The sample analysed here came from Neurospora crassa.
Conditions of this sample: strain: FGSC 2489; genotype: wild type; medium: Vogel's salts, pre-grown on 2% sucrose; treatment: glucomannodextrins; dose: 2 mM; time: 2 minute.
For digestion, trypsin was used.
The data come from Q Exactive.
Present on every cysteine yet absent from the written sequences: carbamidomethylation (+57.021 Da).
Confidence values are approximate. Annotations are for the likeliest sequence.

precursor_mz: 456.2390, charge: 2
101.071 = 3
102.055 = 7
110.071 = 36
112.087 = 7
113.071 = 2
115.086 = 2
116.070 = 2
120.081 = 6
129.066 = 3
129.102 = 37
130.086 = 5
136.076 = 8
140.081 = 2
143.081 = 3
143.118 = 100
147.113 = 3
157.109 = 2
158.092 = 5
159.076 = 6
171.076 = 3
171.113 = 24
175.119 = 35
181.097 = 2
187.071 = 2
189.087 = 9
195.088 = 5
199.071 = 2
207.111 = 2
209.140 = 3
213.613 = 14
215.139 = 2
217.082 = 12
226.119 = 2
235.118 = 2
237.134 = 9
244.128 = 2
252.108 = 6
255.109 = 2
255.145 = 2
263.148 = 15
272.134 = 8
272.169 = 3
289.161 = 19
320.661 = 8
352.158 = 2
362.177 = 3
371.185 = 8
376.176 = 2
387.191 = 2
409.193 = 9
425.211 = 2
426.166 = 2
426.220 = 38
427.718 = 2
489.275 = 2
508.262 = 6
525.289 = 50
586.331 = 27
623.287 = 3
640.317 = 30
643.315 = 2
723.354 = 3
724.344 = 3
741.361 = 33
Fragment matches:
175.119	y1
289.161	y2
426.220	y3
525.289	y4
263.148	y4^2+
640.317	y5
320.661	y5^2+
741.361	y6
371.185	y6^2+
171.113	b2
387.191	b4
157.109	y1-H2O
158.092	y1-NH3
272.134	y2-NH3
409.193	y3-NH3
508.262	y4-NH3
623.287	y5-NH3
723.354	y6-H2O
362.177	y6-H2O^2+
143.118	a2
189.087	int TD-CO
199.071	int TD-H2O
209.140	int VH-CO
215.139	int LT
217.082	int TD
237.134	int VH
252.108	int HN
110.071	immonium H
112.087	immonium R-NH3
Possible identities:
  GLTDVHNR, probability 99%
Modified residues: none | Elemental formula: C37H62N14O13 | Mass error: +1.5 ppm | Bonds covered: 6 of 7 | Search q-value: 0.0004 | Protein: Adenylosuccinate synthetase (NCU09789, Q7S604) | Position in protein: 89-96